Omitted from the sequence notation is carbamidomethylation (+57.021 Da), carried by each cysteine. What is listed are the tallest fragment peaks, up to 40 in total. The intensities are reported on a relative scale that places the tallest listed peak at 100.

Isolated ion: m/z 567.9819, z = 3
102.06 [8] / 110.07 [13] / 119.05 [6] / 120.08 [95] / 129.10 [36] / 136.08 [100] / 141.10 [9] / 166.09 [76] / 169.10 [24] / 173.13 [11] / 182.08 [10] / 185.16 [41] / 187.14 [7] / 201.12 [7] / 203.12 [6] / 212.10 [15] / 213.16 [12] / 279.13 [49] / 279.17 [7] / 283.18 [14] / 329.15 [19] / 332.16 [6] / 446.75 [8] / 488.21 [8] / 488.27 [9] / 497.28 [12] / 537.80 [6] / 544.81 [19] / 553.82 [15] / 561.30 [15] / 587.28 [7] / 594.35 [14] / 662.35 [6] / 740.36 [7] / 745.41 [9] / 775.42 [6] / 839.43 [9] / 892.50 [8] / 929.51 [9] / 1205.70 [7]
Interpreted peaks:
ion	m/z
H immonium	110.07
F immonium	120.08
Y immonium	136.08
internal-PA-CO	141.10
y1	166.09
internal-PA	169.10
internal-TV-CO	173.13
internal-VI-CO	185.16
internal-TV	201.12
internal-VI	213.16
y2	329.15
internal-PAY	332.16
b9^2+	446.75
b11-H2O^2+	544.81
b11^2+	553.82
b12-H2O^2+	594.35
b8-H2O	775.42
b9	892.50
b12	1205.70
Assignment: LGHTAKNAVITVPAYF
Confidence: fairly confident, 90%
Elemental formula: C80H124N20O21
Calculated monoisotopic mass: 1700.9250 Da
Matched intensity: 66%
Cleavages seen: 5 of 15
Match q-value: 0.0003
Precursor neutral mass: 1700.924 Da
Order not fixed by the main ion series: L1-V9, I10-T11, P13-A14

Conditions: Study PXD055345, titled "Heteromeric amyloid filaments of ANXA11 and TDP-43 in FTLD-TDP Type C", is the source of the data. The analysed material came from Homo sapiens. The sample: material: prefrontal cortex, sarkosyl-insoluble filament extract; clinical group: FTLD-TDP type C; extract: sarkosyl-insoluble, chymotrypsin digest; fraction: 3. The protein sample was treated with chymotrypsin for digestion. Fragmentation: HCD; instrument: Q Exactive Plus.